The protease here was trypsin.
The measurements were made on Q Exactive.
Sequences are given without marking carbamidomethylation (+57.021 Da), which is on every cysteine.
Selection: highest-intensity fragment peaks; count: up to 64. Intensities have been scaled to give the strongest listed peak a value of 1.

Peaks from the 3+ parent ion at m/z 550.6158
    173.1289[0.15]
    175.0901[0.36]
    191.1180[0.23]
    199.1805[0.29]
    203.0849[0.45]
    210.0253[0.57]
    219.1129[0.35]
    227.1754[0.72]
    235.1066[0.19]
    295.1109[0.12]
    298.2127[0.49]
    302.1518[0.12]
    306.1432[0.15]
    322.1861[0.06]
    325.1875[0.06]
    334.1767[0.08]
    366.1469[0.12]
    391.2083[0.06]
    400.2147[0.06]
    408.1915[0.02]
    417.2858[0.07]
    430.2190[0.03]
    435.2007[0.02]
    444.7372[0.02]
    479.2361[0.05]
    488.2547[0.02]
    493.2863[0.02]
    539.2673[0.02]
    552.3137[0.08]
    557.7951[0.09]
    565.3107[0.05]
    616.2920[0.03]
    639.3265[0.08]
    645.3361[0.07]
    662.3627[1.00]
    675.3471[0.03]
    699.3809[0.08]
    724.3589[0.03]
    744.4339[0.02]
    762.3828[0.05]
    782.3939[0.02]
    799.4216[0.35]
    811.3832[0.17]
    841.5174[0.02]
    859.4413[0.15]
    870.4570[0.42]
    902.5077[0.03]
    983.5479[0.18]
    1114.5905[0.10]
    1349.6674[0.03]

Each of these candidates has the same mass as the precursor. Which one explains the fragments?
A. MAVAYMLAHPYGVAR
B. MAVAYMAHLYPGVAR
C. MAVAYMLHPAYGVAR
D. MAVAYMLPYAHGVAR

Selected: A, MAVAYMLAHPYGVAR. Matched b and y ions stand at 11 for A, 7 for B, 8 for C and 7 for D.

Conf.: very strong
Annotation:
662.3627,y6
203.0849,b2
870.4570,y8
175.0901,a2
799.4216,y7
235.1066,internal AY
983.5479,y9
366.1469,internal AYM
295.1109,internal YM
302.1518,b3
1114.5905,y10
557.7951,y10²⁺
639.3265,y11²⁺
334.1767,internal VAY
645.3361,y6-NH3
400.2147,y7²⁺
322.1861,internal LAH
565.3107,y5
479.2361,internal AYML
488.2547,internal PYGVA
782.3939,y7-NH3